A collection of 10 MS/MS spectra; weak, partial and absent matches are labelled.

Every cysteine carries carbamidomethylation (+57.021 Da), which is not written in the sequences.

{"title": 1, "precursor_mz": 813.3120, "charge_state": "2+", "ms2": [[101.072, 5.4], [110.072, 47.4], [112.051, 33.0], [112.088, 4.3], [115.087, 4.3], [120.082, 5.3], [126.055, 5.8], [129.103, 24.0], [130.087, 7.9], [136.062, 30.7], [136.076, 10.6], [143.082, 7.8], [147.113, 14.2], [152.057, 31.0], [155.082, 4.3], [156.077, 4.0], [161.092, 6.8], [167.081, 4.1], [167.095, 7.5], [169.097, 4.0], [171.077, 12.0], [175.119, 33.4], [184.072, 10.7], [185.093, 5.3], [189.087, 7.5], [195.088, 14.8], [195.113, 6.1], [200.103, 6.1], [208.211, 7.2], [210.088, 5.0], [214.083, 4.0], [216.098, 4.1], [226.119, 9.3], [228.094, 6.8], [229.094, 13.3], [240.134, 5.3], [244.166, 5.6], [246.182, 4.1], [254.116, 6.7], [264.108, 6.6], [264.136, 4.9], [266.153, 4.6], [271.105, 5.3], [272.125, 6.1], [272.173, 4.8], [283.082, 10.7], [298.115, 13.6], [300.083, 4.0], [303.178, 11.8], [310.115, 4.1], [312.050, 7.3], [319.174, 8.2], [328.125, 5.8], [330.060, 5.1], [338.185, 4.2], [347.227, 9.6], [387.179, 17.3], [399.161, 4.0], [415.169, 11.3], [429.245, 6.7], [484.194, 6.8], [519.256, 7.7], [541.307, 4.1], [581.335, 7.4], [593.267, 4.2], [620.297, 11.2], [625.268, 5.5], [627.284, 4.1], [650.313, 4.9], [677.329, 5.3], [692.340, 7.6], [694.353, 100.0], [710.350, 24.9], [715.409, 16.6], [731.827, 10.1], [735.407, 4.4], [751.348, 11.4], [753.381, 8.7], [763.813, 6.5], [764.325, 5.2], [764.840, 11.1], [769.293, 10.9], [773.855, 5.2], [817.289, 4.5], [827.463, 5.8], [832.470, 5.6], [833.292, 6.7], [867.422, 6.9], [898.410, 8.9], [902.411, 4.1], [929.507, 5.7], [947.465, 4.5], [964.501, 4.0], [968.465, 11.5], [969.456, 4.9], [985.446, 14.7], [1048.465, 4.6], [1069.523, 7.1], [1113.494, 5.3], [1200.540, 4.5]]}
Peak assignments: imm. Q 101.072 | imm. R-NH3 112.088 | imm. F 120.082 | y1 175.119 | b3-H3PO4 214.083 | b4-H3PO4 271.105 | y2 303.178 | b5-H3PO4 328.125 | y4 519.256 | y5 620.297 | y6 751.348 | precursor-H3PO4(2+) 764.325 | y7 898.410 | y8 985.446 | y9 1113.494 | y10 1200.540
Top hit: SGS(ph)GGSQSFMTSEQR
Conf.: 0.55
Alternatives: S(ph)GSGGSQSFMTSEQR (0.35)
The fragments leave the site open.

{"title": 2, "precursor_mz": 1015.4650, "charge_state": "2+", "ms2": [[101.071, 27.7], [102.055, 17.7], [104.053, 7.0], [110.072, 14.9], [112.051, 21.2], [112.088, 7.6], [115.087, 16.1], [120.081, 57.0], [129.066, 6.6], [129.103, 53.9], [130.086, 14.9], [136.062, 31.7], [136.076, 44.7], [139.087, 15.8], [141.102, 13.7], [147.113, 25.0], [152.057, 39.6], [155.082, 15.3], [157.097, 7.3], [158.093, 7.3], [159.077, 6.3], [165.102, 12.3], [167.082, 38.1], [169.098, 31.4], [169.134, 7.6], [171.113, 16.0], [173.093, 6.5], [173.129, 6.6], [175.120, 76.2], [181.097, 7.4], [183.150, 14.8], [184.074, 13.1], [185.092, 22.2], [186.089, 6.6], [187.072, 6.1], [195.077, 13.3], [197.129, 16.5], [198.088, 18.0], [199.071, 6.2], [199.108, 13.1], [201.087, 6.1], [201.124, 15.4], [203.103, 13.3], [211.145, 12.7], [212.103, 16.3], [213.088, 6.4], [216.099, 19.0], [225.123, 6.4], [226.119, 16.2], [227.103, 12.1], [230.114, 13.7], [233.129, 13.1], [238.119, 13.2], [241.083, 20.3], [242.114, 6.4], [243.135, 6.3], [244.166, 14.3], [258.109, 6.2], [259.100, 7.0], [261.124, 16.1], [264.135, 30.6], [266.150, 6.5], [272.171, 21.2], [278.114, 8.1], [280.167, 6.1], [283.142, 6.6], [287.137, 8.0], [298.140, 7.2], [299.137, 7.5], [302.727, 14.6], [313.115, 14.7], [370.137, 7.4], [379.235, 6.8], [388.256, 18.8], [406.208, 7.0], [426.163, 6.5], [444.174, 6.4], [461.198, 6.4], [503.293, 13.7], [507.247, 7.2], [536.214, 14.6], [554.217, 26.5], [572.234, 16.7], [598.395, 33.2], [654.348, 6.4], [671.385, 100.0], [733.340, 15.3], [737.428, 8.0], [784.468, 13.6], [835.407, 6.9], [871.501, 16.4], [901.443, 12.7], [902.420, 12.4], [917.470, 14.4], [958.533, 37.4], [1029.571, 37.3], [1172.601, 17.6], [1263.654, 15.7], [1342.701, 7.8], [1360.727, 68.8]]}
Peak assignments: imm. Q 101.071 | imm. R-NH3 112.088 | imm. F 120.081 | y1-NH3 158.093 | y1 175.120 | b2-H2O 185.092 | b2 203.103 | b3-H2O 242.114 | internal ASQ 287.137 | b5-H3PO4 444.174 | y4 503.293 | b6-H3PO4 572.234 | y6 671.385 | y7 784.468 | y8 871.501 | y9 958.533 | y10 1029.571 | y13 1360.727
Top hit: TTGDS(ph)QPSFASSLPASQLR
Conf.: 0.90
Alternatives: TT(ph)GDSQPSFASSLPASQLR (0.05)
The fragments leave the site open.
Intensity explained: 31%

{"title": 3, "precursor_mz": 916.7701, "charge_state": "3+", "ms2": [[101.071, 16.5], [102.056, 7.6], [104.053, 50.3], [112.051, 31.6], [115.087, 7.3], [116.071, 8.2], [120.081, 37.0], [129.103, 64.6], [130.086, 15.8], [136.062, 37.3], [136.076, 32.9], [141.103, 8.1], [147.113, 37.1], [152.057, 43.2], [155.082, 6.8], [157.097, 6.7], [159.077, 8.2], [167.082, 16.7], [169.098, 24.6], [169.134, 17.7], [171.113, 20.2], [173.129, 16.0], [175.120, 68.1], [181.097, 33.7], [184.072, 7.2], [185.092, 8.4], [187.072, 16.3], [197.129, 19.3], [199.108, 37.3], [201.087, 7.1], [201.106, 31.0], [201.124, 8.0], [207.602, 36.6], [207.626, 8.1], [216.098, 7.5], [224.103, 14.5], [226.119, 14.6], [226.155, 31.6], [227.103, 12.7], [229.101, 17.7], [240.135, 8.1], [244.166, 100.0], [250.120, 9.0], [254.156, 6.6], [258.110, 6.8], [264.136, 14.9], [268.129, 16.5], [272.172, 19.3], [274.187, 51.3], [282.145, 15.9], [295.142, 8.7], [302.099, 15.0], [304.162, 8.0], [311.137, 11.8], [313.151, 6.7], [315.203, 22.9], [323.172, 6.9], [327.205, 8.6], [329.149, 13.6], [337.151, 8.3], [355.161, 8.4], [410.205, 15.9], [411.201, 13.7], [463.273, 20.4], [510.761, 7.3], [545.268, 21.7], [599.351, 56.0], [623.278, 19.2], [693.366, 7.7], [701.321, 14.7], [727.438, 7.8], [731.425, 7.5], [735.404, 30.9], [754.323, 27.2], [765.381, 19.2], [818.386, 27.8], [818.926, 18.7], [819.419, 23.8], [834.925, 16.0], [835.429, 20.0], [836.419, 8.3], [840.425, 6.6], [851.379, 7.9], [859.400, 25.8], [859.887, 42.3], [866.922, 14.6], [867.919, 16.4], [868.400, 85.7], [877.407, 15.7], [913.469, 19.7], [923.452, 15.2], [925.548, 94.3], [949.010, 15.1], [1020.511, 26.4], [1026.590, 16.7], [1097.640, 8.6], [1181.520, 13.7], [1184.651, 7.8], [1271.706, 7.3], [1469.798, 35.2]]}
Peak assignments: imm. Q 101.071 | imm. E 102.056 | imm. M 104.053 | y1 175.120 | a2 201.106 | b2 229.101 | internal PPS-H2O 264.136 | y2 274.187 | internal PPS 282.145 | internal PSQ-H2O 295.142 | internal PSQ 313.151 | internal PTK 327.205 | internal PGSS 329.149 | internal PPSQ 410.205 | y8(2+) 463.273 | y5 599.351 | y6 727.438 | y14(2+) 735.404 | b8-H3PO4 754.323 | b9-H3PO4 851.379 | y8 925.548 | y19(2+) 949.010 | y9 1026.590 | y10 1097.640 | b13-H3PO4 1181.520 | y11 1184.651 | y12 1271.706 | y14 1469.798
Top hit: MPPSQSGS(ph)PGSSVPTSSATPTKPVEVR
Conf.: 0.50
Alternatives: MPPSQS(ph)GSPGSSVPTSSATPTKPVEVR (0.30); MPPS(ph)QSGSPGSSVPTSSATPTKPVEVR (0.20)
The fragments leave the site open.

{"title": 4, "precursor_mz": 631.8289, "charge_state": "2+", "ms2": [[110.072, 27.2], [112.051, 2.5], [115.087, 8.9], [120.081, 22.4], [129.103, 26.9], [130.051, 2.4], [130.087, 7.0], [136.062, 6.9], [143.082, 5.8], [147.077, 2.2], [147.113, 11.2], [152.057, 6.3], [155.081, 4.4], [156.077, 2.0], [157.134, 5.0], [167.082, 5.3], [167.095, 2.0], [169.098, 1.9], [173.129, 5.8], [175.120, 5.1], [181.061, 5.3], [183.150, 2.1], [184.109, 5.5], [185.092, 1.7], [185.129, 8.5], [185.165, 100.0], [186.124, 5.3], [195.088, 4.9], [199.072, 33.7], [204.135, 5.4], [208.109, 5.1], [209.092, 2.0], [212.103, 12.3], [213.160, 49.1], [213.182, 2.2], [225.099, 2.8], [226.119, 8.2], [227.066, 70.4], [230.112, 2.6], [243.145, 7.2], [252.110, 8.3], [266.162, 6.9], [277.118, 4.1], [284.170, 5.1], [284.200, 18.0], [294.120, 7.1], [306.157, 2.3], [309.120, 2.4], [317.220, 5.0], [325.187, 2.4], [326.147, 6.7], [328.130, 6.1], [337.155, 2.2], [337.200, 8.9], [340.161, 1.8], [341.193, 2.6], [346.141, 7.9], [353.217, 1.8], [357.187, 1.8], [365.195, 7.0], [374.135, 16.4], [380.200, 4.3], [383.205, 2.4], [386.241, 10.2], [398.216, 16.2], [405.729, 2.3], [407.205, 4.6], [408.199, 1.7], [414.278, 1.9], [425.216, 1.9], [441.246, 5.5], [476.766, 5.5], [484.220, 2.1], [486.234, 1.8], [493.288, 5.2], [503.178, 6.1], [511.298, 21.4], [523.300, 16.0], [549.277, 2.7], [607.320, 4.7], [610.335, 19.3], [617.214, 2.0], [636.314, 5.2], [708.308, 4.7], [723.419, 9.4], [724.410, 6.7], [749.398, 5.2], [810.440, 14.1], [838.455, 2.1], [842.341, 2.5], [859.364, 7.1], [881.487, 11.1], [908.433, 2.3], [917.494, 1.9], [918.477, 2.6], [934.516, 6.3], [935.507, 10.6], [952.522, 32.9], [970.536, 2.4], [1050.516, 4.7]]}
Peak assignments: imm. H 110.072 | internal AA-CO 115.087 | y1-H2O 129.103 | y1-NH3 130.087 | internal AA 143.082 | y1 147.113 | internal IA-CO 157.134 | internal IA 185.129 | a2 185.165 | y2-H2O 186.124 | y2 204.135 | b2 213.160 | internal SH 225.099 | b3 284.200 | y3 317.220 | y6-NH3(2+) 346.141 | y4-H3PO4 386.241 | y8-H3PO4(2+) 405.729 | internal SISH 425.216 | y9-H3PO4(2+) 441.246 | y10-H3PO4(2+) 476.766 | y4 484.220 | y5-H3PO4 523.300 | y6-H3PO4 610.335 | y6 708.308 | y7-H3PO4 723.419 | y8-H3PO4 810.440 | y9-H3PO4 881.487 | y8 908.433 | y10-H3PO4 952.522 | y10 1050.516
Top hit: VIAASISHS(ph)LGK
Conf.: 0.98
Alternatives: none
Intensity explained: 49%

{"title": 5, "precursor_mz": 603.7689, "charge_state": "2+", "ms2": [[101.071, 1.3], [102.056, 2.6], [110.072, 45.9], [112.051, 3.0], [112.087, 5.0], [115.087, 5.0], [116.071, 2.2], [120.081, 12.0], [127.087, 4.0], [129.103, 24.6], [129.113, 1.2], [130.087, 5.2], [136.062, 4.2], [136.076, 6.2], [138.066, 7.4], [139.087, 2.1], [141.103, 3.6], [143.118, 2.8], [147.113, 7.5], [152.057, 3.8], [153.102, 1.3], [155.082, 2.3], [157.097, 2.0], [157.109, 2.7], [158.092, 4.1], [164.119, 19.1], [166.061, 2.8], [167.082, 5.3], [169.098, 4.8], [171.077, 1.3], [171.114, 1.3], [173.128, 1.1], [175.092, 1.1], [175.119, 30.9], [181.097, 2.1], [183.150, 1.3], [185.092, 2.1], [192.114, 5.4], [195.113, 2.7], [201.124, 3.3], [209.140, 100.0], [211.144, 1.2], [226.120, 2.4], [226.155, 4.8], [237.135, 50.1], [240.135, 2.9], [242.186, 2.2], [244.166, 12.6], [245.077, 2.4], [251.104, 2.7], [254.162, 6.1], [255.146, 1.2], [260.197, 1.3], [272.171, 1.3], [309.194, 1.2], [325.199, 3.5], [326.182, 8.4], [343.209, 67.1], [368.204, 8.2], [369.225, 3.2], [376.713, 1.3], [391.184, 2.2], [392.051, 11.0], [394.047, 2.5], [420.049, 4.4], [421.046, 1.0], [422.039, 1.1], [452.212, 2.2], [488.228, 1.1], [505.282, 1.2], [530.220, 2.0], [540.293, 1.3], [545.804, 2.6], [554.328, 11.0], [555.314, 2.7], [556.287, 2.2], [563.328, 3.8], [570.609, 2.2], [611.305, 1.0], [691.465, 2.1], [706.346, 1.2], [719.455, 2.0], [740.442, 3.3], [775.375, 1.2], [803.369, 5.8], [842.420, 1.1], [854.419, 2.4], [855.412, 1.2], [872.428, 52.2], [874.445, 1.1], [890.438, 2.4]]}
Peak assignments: imm. H 110.072 | imm. R-NH3 112.087 | imm. F 120.081 | imm. R 129.113 | internal PA-CO 141.103 | y1-H2O 157.109 | y1-NH3 158.092 | internal PA 169.098 | y1 175.119 | a2 209.140 | b2 237.135 | y3-H2O 325.199 | y3-NH3 326.182 | y3 343.209 | y6 706.346 | y7-H3PO4 775.375 | y8-H3PO4 872.428
Top hit: HVPS(ph)FTDPAR
Conf.: 0.95
Alternatives: none
Intensity explained: 60%

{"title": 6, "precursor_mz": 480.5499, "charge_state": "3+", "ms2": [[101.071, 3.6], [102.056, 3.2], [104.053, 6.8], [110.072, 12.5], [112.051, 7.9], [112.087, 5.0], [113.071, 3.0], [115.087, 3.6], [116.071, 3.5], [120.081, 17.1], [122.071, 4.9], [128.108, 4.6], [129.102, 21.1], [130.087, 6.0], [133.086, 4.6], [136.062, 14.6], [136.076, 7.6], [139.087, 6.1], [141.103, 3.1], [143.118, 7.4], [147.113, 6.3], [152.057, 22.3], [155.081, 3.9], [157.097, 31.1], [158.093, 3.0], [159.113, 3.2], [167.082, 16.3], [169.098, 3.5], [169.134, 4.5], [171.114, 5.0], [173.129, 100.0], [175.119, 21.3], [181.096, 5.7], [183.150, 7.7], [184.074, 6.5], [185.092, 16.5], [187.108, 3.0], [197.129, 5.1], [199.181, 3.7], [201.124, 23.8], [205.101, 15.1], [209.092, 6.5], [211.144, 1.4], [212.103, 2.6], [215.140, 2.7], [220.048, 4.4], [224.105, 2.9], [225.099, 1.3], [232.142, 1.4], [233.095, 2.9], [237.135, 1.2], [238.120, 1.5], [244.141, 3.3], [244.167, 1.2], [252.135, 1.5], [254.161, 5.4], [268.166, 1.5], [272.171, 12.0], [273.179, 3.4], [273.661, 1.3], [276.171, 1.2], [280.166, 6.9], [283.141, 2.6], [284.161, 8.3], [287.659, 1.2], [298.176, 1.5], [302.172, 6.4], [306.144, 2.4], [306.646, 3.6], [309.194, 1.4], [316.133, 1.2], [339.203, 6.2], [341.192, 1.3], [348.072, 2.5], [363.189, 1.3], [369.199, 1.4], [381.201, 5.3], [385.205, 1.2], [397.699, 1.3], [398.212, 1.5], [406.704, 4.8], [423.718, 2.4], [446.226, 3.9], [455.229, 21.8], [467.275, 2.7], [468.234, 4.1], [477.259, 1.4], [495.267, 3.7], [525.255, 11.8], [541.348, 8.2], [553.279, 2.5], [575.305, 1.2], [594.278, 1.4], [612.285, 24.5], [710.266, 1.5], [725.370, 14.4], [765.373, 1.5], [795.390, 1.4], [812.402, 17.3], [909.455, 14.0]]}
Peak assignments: imm. M 104.053 | imm. H 110.072 | imm. R-NH3 112.087 | internal PS-CO 157.097 | y1-NH3 158.093 | internal PS-H2O 167.082 | a2 173.129 | y1 175.119 | internal PS 185.092 | internal LT-H2O 197.129 | b2 201.124 | internal TM-CO 205.101 | internal LT 215.140 | internal SH 225.099 | internal TM 233.095 | y2-H3PO4 244.141 | internal PSL-H2O 280.166 | b3-H2O 284.161 | internal PSL 298.176 | b3 302.172 | y6-H3PO4(2+) 306.646 | internal MPS 316.133 | y7-H3PO4(2+) 363.189 | y3-H3PO4 381.201 | internal PSLS 385.205 | y8-H3PO4(2+) 406.704 | y9-H3PO4(2+) 455.229 | y4-H3PO4 468.234 | y5-H3PO4 525.255 | y6-H3PO4 612.285 | y6 710.266 | y7-H3PO4 725.370 | y8-H3PO4 812.402 | y9-H3PO4 909.455
Top hit: SLTMPSLSGSHS(ph)R
Conf.: 0.90
Alternatives: SLTMPSLSGS(ph)HSR (0.10)
The fragments leave the site open.
Intensity explained: 58%

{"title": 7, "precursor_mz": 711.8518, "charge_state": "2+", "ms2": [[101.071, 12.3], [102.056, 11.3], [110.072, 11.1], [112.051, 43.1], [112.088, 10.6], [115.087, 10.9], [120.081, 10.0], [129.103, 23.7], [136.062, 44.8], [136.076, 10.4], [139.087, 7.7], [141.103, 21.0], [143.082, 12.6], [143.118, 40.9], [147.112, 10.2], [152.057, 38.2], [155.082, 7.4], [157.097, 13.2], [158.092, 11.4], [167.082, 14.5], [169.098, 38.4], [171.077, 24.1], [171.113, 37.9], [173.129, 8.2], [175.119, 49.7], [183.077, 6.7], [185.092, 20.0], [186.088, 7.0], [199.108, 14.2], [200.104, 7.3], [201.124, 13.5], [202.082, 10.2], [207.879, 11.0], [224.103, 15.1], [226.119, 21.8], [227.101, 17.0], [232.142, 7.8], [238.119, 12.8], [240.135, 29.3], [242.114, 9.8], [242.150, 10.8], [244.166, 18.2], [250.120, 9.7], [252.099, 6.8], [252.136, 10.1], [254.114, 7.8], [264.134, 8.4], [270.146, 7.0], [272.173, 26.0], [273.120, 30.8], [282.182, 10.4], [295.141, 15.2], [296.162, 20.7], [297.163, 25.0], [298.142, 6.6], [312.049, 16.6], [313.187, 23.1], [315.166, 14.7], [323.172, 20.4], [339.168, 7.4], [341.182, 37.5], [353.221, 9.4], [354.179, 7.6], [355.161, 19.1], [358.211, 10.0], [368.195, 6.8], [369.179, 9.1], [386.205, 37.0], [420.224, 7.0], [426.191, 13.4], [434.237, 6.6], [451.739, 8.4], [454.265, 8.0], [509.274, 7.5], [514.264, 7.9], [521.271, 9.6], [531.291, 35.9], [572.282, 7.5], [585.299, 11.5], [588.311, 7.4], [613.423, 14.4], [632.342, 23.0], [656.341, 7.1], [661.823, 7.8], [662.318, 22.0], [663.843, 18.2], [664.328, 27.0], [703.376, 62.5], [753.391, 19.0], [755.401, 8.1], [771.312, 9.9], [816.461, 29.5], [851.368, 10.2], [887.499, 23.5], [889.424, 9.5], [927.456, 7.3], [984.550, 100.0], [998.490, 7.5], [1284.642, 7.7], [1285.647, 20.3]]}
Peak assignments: imm. R-NH3 112.088 | a2 143.118 | y1-NH3 158.092 | b2 171.113 | y1 175.119 | b3-H2O 240.135 | internal ATP-H2O 252.136 | internal ATP 270.146 | internal PAI 282.182 | b4-H3PO4 341.182 | internal PAIA 353.221 | y4 434.237 | internal PAIAT 454.265 | b6-H3PO4 509.274 | y5-NH3 514.264 | y5 531.291 | y6 632.342 | y7 703.376 | y8 816.461 | y9 887.499 | y10 984.550
Top hit: AVST(ph)PAIATPTSAR
Conf.: 0.55
Alternatives: AVS(ph)TPAIATPTSAR (0.45)
The fragments leave the site open.

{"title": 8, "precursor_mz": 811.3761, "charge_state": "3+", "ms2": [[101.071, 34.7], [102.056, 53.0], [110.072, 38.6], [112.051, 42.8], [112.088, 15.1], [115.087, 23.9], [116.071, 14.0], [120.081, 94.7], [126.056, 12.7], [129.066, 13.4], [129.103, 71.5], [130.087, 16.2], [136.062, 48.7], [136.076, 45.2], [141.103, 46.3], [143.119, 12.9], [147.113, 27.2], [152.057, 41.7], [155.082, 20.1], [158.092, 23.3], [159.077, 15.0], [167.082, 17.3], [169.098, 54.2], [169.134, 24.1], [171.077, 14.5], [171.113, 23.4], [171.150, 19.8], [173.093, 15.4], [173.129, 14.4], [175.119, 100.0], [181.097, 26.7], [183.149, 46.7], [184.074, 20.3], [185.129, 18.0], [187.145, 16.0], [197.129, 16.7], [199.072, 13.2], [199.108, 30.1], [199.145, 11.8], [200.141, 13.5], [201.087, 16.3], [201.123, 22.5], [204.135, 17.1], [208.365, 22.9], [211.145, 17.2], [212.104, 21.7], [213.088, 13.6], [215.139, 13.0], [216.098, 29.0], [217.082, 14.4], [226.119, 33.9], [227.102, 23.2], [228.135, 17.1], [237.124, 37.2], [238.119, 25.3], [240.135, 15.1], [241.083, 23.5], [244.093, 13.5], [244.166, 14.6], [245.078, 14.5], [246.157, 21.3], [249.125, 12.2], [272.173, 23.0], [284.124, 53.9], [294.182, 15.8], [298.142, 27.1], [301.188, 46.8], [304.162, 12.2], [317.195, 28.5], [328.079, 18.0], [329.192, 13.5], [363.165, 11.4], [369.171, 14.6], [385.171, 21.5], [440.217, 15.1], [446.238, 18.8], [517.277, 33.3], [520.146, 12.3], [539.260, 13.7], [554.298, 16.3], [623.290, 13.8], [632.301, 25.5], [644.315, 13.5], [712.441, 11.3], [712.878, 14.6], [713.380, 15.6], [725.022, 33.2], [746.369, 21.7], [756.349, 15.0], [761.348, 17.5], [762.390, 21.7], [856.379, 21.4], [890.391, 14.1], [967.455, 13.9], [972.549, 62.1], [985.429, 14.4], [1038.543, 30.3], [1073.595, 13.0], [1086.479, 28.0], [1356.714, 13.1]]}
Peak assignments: imm. E 102.056 | imm. R-NH3 112.088 | imm. Y 136.076 | y1-NH3 158.092 | a2 171.150 | y1 175.119 | b2 199.145 | y6-H2O(2+) 369.171 | y4 539.260 | b5 644.315 | y7 856.379 | y8 985.429 | b9-H3PO4 1038.543 | y9 1086.479
Top hit: VVCREPTLT(ph)PITETSEYSNR
Conf.: 0.55
Alternatives: VVCREPT(ph)LTPITETSEYSNR (0.30)
The fragments leave the site open.

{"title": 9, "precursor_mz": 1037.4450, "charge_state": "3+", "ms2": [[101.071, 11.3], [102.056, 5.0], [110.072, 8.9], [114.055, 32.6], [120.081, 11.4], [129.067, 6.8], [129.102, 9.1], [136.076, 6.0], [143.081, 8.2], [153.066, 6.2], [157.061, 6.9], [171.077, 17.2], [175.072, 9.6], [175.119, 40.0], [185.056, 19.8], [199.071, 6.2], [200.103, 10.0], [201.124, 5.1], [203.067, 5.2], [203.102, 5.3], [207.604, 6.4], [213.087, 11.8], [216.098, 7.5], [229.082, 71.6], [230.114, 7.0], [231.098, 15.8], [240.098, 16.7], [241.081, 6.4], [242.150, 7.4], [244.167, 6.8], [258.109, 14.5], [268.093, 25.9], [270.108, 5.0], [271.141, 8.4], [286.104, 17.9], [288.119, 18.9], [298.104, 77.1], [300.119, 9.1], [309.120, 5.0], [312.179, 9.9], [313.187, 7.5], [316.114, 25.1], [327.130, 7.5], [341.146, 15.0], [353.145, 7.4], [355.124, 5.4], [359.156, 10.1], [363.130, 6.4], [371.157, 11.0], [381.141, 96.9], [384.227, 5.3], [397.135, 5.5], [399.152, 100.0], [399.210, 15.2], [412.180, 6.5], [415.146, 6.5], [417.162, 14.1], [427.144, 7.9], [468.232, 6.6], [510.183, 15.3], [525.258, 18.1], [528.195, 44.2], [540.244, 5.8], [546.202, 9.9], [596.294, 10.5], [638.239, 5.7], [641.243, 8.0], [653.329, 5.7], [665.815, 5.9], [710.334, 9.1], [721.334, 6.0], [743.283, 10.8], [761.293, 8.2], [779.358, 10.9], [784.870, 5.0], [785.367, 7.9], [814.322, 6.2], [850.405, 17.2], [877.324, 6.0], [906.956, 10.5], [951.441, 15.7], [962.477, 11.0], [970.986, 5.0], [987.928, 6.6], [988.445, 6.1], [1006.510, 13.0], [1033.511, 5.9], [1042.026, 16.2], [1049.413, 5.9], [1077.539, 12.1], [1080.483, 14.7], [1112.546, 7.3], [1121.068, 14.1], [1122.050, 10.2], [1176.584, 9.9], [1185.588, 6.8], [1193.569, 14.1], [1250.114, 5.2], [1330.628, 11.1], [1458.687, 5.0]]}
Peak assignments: imm. Q 101.071 | imm. E 102.056 | imm. H 110.072 | b1 114.055 | internal AG 129.067 | internal AA 143.081 | internal DS-CO 175.072 | y1 175.119 | internal DS-H2O 185.056 | internal AQ 200.103 | internal DS 203.067 | internal TE-CO 203.102 | internal TE-H2O 213.087 | internal QS 216.098 | b2 229.082 | internal SAA 230.114 | internal TE 231.098 | internal EQ-H2O 240.098 | internal QL 242.150 | internal EQ 258.109 | internal AAQ 271.141 | a3 288.119 | b3-H2O 298.104 | y2 312.179 | internal AQL 313.187 | b3 316.114 | internal TEQ-H2O 341.146 | internal TEQ 359.156 | internal AAQL 384.227 | b4-H2O 399.152 | y3 399.210 | b4 417.162 | y4-H3PO4 468.232 | y5-H3PO4 525.258 | b5-H2O 528.195 | b5 546.202 | y6-H3PO4 596.294 | y7-H3PO4 710.334 | b7-H2O 743.283 | b7 761.293 | b8-H2O 814.322 | y8-H3PO4 877.324 | y10-H3PO4 1049.413
Top hit: (ac)-ADSTEQSAAAQLLQQHLETAS(ph)NAGS(ph)SHR
Conf.: 0.80
Alternatives: (ac)-ADSTEQSAAAQLLQQHLET(ph)ASNAGS(ph)SHR (0.15)
The fragments leave the site open.

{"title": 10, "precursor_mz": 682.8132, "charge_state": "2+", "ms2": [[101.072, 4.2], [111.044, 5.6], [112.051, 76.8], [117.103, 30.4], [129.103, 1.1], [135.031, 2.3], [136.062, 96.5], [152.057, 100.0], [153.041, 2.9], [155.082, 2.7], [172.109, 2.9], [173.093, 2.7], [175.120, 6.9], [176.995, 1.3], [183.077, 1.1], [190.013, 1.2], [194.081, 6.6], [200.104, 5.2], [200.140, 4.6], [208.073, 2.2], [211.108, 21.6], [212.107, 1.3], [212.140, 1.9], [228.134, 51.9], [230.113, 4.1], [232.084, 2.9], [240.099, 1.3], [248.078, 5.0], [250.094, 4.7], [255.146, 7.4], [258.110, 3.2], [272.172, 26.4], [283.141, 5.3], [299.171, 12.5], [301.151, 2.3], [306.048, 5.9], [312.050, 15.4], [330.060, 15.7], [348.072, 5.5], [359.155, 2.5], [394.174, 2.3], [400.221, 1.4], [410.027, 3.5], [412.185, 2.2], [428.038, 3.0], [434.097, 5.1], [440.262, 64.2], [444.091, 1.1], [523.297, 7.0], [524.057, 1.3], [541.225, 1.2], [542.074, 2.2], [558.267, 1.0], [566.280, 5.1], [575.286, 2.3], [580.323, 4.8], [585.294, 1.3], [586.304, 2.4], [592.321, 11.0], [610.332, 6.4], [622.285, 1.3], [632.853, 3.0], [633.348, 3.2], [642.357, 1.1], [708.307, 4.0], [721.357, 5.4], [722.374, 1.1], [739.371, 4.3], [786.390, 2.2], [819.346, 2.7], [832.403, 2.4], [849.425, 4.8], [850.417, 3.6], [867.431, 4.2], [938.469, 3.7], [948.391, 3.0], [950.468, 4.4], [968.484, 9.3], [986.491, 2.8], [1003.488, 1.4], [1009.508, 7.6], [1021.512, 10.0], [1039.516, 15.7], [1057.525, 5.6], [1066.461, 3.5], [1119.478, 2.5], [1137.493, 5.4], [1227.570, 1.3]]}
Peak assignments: imm. Q 101.072 | y1 175.120 | a2 200.140 | b2-NH3 211.108 | b2 228.134 | y2-NH3 255.146 | y2 272.172 | internal QAT-H2O 283.141 | b3 299.171 | internal QAT 301.151 | internal TQE 359.155 | b4 400.221 | y4 440.262 | y5-H3PO4 523.297 | y6-H3PO4 610.332 | y6 708.307 | y7-H3PO4 739.371 | y7-H2O 819.346 | y8-H3PO4 867.431 | y8-NH3 948.391 | y9-H3PO4 968.484 | y10-H3PO4 1039.516 | y9 1066.461 | y10-H2O 1119.478 | y10 1137.493
Top hit: VQATQEST(ph)PAPR
Conf.: 0.85
Alternatives: VQATQES(ph)TPAPR (0.10)
The fragments leave the site open.
Intensity explained: 35%

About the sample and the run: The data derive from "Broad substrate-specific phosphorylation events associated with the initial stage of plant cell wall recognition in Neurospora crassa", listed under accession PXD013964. Organism: Neurospora crassa. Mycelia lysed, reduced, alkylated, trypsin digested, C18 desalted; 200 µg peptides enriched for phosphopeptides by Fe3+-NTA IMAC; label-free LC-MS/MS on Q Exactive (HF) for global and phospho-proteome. Proteolysis: trypsin.